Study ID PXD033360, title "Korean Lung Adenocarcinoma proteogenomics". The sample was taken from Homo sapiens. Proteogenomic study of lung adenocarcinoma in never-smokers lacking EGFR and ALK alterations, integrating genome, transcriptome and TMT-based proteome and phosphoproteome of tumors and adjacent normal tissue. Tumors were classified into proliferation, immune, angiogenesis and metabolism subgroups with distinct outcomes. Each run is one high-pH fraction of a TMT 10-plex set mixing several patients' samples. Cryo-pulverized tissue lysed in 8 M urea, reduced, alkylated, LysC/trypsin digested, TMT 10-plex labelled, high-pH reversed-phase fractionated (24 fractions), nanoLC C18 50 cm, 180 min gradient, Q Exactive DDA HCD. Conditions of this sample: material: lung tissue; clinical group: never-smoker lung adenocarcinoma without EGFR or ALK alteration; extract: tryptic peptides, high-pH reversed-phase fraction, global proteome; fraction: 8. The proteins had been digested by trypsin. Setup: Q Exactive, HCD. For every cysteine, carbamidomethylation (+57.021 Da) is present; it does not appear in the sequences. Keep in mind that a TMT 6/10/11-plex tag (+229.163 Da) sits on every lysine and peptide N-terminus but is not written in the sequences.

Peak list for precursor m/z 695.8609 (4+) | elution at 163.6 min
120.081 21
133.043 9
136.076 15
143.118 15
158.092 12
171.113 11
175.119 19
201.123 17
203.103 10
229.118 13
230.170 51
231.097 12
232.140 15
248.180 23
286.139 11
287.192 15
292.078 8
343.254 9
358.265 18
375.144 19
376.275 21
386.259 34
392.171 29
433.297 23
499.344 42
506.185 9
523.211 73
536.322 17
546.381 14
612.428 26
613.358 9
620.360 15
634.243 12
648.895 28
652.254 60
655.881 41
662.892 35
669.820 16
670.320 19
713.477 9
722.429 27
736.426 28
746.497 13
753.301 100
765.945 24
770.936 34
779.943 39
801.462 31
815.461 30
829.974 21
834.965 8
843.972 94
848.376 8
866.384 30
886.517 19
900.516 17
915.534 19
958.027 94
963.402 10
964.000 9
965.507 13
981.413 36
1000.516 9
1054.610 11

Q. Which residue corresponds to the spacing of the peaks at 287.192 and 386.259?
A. Measured gap 99.067 versus residue mass 99.068: a match to valine (V).

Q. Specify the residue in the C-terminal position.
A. Arginine, R.

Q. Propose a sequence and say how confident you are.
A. GVILTSDRPGVFSAGLDLTEMCGR, 99%

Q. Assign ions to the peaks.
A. 175.119 -> y1 +R, 232.140 -> y2 +G, 392.171 -> y3 +C, 523.211 -> y4 +M, 652.254 -> y5 +E, 753.301 -> y6 +T, 866.384 -> y7 +L, 981.413 -> y8 +D, 287.192 -> b1 +G, 386.259 -> b2 +V, 499.344 -> b3 +I, 612.428 -> b4 +L, 713.477 -> b5 +T, 915.534 -> b7 +SD, 536.322 -> b8^2 +R, 613.358 -> b10^2 +PG, 662.892 -> b11^2 +V, 736.426 -> b12^2 +F, 779.943 -> b13^2 +S, 815.461 -> b14^2 +A, 843.972 -> b15^2 +G, 900.516 -> b16^2 +L, 958.027 -> b17^2 +D, 158.092 -> y1-NH3, 375.144 -> y3-NH3, 506.185 -> y4-NH3, 634.243 -> y5-H2O, 848.376 -> y7-H2O, 963.402 -> y8-H2O, 1054.610 -> b8-NH3, 770.936 -> b13-H2O^2, 834.965 -> b15-H2O^2, 358.265 -> a2, 143.118 -> int. GL-CO, 171.113 -> int. GL, 201.123 -> int. LD-CO, 203.103 -> int. TE-CO, 229.118 -> int. LD, 231.097 -> int. TE, 286.139 -> int. GLD, 292.078 -> int. MC, 120.081 -> imm F, 133.043 -> imm C(cam), 230.170 -> intact tag

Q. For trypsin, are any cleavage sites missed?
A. Missed sites: 0.